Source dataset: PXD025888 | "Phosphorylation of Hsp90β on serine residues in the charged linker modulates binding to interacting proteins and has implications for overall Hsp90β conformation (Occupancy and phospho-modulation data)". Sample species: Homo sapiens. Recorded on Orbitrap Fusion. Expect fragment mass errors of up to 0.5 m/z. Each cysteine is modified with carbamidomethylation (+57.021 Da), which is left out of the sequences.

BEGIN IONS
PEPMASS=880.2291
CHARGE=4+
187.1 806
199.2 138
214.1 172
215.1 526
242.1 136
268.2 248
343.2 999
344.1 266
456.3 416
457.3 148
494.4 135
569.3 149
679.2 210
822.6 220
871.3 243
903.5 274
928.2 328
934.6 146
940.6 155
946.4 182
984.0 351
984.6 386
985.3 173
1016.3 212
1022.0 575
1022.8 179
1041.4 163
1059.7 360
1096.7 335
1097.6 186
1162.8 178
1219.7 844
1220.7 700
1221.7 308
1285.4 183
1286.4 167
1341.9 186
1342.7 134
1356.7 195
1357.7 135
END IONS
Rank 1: unidentified
Precursor neutral mass: 3516.887 Da